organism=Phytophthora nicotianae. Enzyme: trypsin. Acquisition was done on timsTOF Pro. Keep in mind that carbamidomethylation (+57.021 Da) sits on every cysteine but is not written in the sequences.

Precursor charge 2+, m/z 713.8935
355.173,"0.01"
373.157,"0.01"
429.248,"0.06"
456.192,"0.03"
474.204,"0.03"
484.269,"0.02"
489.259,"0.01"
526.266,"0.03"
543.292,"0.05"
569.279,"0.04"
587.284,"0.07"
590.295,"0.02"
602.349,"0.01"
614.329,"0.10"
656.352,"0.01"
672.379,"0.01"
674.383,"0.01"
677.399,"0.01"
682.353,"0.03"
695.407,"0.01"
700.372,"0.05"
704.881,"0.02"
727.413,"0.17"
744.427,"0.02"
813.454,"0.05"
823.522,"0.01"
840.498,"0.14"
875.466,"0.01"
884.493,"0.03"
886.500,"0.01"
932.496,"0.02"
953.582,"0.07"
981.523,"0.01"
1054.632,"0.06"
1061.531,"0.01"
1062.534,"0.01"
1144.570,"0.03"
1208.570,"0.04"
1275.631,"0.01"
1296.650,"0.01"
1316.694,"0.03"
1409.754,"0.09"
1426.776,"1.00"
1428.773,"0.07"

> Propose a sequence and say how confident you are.
PGSMTLILANPGAGK
Estimated confidence: probable, 85%
Lower-ranked matches: PGSMTLLLANPGAGK (unlikely, 10%)
These differ only by I and L, which have the same mass.

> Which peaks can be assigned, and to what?
m/z 373.157: b4
m/z 429.248: y5
m/z 456.192: b5-H2O
m/z 474.204: b5
m/z 526.266: y6-NH3
m/z 543.292: y6
m/z 569.279: b6-H2O
m/z 587.284: b6
m/z 614.329: y7
m/z 672.379: a7
m/z 700.372: b7
m/z 704.881: p-H2O^2
m/z 727.413: y8
m/z 813.454: b8
m/z 840.498: y9
m/z 884.493: b9
m/z 953.582: y10
m/z 1054.632: y11
m/z 1426.776: p